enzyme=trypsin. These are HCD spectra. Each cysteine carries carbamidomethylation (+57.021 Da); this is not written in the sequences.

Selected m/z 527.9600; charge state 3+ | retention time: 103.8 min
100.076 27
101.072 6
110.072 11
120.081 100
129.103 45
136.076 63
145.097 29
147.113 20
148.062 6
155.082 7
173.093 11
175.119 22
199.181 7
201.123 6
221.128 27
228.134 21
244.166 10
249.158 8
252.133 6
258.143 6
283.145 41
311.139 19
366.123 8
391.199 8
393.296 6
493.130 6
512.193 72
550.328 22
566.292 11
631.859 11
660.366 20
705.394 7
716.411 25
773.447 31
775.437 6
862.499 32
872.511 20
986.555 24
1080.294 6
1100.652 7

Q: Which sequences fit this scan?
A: ATFYLNVLEQKQK
Chance of being right: 99%

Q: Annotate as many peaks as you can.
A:
y1	147.113
y5	660.366
y6	773.447
y7	872.511
y8	986.555
y9^2	550.328
y10^2	631.859
y11^2	705.394
b2	173.093
y1-18	129.103
y2-17	258.143
b2-18	155.082
a2	145.097
internal LN	228.134
internal FY-28	283.145
internal FY	311.139
internal YLN	391.199
immonium Q	101.072
immonium F	120.081
immonium Y	136.076

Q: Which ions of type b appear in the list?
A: b2.

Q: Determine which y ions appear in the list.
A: y1, y5, y6, y7, y8, y9, y10 and y11.